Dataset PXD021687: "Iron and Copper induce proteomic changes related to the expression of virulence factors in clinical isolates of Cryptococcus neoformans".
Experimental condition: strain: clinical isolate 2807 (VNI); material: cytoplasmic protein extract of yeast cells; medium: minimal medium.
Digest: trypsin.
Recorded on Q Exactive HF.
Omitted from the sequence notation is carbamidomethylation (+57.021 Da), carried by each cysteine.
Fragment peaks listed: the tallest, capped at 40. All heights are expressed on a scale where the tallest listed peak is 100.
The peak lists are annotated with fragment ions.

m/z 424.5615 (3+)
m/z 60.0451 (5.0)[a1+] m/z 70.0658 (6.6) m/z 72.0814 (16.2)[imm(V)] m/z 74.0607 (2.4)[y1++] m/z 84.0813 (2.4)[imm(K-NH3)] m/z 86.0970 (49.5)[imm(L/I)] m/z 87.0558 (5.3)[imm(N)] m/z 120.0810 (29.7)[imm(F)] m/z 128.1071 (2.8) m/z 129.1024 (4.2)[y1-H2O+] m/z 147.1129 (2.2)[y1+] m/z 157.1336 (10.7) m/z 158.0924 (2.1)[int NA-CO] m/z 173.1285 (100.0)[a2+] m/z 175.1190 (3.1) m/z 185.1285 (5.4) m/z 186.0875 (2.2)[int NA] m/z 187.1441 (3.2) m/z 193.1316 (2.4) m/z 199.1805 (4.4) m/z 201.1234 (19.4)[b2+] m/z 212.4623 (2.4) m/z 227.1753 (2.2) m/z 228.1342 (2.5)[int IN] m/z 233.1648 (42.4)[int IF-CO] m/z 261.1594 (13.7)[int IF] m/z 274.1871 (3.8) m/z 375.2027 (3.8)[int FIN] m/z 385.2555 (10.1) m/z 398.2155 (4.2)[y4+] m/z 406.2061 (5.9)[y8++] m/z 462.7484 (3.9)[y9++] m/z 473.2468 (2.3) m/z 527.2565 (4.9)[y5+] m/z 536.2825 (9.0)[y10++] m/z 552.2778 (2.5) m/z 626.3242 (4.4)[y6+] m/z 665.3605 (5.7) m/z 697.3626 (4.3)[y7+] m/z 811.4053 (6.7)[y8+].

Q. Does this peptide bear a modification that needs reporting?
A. No, none to report.

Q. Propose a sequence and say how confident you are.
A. SIFINAVEHGGK, 99%

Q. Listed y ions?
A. y1, y4, y5, y6, y7, y8, y9 and y10.